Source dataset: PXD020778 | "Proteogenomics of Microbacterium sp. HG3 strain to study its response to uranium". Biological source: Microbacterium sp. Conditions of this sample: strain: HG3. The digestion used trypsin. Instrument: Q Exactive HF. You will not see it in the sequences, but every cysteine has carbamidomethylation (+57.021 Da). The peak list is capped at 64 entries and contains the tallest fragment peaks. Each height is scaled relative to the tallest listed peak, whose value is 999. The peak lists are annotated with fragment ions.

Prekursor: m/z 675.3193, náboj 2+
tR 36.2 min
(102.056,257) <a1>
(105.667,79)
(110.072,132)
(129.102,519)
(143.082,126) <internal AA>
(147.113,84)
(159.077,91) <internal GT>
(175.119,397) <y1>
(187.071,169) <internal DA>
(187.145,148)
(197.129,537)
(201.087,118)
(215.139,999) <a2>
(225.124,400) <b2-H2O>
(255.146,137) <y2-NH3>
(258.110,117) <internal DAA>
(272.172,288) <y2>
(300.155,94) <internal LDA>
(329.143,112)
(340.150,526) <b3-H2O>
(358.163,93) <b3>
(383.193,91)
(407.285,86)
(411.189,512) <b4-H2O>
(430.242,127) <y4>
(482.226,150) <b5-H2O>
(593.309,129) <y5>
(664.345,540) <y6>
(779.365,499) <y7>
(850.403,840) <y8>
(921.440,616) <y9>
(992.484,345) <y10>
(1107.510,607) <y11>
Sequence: ELDAAADAYGTPR 99%
Formula: C57H88N16O22; Calculated monoisotopic mass: 1348.6259 Da; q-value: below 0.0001; Residues whose order the peaks leave open: E1-L2, G10-T11